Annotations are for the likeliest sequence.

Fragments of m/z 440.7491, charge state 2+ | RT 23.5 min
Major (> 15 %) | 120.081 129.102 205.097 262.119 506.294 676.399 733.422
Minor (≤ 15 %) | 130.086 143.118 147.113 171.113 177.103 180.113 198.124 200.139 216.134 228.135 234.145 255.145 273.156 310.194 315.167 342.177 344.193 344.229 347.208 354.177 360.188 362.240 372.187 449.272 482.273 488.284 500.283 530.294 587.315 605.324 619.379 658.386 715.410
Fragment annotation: 147.113 [y1] | 234.145 [y2] | 362.240 [y3] | 449.272 [y4] | 506.294 [y5] | 619.379 [y6] | 310.194 [y6++] | 676.399 [y7] | 733.422 [y8] | 205.097 [b2] | 262.119 [b3] | 129.102 [y1-H2O] | 130.086 [y1-NH3] | 216.134 [y2-H2O] | 344.229 [y3-H2O] | 488.284 [y5-H2O] | 658.386 [y7-H2O] | 715.410 [y8-H2O] | 177.103 [a2] | 143.118 [internal GL-CO] | 171.113 [internal GL] | 228.135 [internal GGL] | 255.145 [internal GSK-H2O] | 273.156 [internal GSK] | 315.167 [internal GLGS] | 360.188 [internal GSKS] | 120.081 [immonium F]
First choice: FGGLGSKSK
Conf.: 99%
Chemical formula: C39H65N11O12
Calculated mass: 879.4814 Da
Mass error: +2.5 ppm
Matched intensity: 91%
Bonds covered: 8 of 8
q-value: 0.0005
Source protein: Neuroblast differentiation-associated protein AHNAK (AHNAK, Q09666)
Location: 5825-5833
Species: Homo sapiens
Neutral mass: 879.484 Da
Order not shown by the fragments: none

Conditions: Sample species: Homo sapiens. No protease was used to prepare these peptides. Spectra were acquired on Orbitrap Fusion.